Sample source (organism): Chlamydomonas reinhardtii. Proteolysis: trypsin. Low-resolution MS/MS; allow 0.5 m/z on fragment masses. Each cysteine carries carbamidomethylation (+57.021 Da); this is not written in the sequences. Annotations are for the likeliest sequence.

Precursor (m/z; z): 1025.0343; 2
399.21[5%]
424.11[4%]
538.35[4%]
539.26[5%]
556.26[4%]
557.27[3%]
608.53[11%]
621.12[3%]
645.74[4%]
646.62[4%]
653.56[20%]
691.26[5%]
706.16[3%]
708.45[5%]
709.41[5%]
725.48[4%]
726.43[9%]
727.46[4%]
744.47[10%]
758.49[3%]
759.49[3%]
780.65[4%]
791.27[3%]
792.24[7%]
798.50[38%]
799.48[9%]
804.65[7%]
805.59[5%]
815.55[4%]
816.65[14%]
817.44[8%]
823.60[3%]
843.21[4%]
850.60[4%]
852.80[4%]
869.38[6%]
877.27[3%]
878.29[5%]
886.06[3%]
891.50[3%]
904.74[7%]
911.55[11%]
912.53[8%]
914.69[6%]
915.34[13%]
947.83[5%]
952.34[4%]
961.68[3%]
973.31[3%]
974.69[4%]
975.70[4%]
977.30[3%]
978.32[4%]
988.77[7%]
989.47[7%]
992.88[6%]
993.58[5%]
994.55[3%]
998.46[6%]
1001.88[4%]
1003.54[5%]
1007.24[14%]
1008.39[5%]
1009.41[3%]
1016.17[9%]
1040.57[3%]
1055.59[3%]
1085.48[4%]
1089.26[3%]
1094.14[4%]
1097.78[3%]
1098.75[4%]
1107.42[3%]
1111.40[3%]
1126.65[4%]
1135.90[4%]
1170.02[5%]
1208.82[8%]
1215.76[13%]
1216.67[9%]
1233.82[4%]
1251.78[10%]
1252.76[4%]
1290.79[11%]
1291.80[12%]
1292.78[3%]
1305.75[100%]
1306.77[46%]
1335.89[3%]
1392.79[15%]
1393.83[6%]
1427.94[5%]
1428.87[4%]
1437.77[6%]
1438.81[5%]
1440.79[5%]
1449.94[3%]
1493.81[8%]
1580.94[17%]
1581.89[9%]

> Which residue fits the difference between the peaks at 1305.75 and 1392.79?
The two peaks differ by 87.04; this matches serine (S), residue mass 87.03.

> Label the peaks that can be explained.
798.50 (y(8)) | 911.55 (y(9)) | 1040.57 (y(10)) | 1305.75 (y(13)) | 653.56 (y(13)(2+)) | 1392.79 (y(14)) | 1493.81 (y(15)) | 1580.94 (y(16)) | 744.47 (b(8)) | 1251.78 (b(13)) | 538.35 (b(6)-H2O) | 539.26 (b(6)-NH3) | 726.43 (b(8)-H2O) | 1016.17 (precursor-H2O(2+)) | 799.48 (y(8) iso1) | 912.53 (y(9) iso1) | 1252.76 (b(13) iso1) | 1306.77 (y(13) iso1) | 1393.83 (y(14) iso1) | 1581.89 (y(16) iso1)

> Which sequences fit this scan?
* QIAGVSTSPPAELPAQAQAGR: very high

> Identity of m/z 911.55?
The signal at m/z 911.55 is annotated y(9): the last 9 residues (LPAQAQAGR), charge 1+.

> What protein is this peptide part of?
HECT-type E3 ubiquitin transferase (CHLRE_07g312900v5, A0A2K3DIG8), residues 52 to 72.

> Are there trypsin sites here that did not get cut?
None.